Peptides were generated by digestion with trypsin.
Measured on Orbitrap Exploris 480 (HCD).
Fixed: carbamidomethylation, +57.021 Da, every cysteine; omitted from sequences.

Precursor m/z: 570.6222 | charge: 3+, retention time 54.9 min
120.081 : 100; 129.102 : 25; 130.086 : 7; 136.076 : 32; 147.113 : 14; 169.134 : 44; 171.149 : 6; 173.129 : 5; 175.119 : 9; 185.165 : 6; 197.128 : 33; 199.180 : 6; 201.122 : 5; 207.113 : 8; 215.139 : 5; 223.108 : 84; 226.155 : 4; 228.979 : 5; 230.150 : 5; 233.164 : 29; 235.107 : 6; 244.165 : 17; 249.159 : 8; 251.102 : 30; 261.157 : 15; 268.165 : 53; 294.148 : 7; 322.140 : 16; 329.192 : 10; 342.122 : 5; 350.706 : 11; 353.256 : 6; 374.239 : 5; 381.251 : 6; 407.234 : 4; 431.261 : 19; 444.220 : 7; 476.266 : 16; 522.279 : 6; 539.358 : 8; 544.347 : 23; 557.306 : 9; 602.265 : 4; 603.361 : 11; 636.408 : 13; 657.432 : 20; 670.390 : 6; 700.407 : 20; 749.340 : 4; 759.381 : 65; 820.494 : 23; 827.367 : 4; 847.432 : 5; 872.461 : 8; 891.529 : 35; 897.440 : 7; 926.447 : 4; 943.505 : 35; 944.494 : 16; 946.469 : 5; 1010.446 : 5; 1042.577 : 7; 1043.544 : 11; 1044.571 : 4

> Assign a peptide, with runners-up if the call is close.
FLGM[+15.9949]HFFNPPVLM[+15.9949]K (very strong)

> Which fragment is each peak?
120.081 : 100 [imm F]; 129.102 : 25 [y1-H2O]; 130.086 : 7 [y1-NH3]; 136.076 : 32 [?]; 147.113 : 14 [y1]; 169.134 : 44 [?]; 171.149 : 6 [?]; 173.129 : 5 [?]; 175.119 : 9 [?]; 185.165 : 6 [?]; 197.128 : 33 [?]; 199.180 : 6 [?]; 201.122 : 5 [?]; 207.113 : 8 [?]; 215.139 : 5 [?]; 223.108 : 84 [?]; 226.155 : 4 [?]; 228.979 : 5 [?]; 230.150 : 5 [y2-CH4SO]; 233.164 : 29 [a2]; 235.107 : 6 [?]; 244.165 : 17 [?]; 249.159 : 8 [?]; 251.102 : 30 [?]; 261.157 : 15 [b2]; 268.165 : 53 [?]; 294.148 : 7 [y2]; 322.140 : 16 [?]; 329.192 : 10 [?]; 342.122 : 5 [int GM[+15.9949]H]; 350.706 : 11 [y6++]; 353.256 : 6 [?]; 374.239 : 5 [?]; 381.251 : 6 [?]; 407.234 : 4 [y3]; 431.261 : 19 [?]; 444.220 : 7 [?]; 476.266 : 16 [?]; 522.279 : 6 [?]; 539.358 : 8 [y5-CH4SO]; 544.347 : 23 [?]; 557.306 : 9 [?]; 602.265 : 4 [b5]; 603.361 : 11 [y5]; 636.408 : 13 [y6-CH4SO]; 657.432 : 20 [?]; 670.390 : 6 [?]; 700.407 : 20 [y6]; 749.340 : 4 [b6]; 759.381 : 65 [?]; 820.494 : 23 [?]; 827.367 : 4 [?]; 847.432 : 5 [?]; 872.461 : 8 [?]; 891.529 : 35 [?]; 897.440 : 7 [?]; 926.447 : 4 [?]; 943.505 : 35 [?]; 944.494 : 16 [y8-NH3]; 946.469 : 5 [?]; 1010.446 : 5 [b8]; 1042.577 : 7 [?]; 1043.544 : 11 [?]; 1044.571 : 4 [?]
Likely interfering peptide: SYAYILGLGGK, 2+, precursor 571.32. Ions: 251.10 b2, 322.14 b3, 374.24 y4, 431.26 y5, 544.35 y6, 657.43 y7, 820.49 y8, 891.53 y9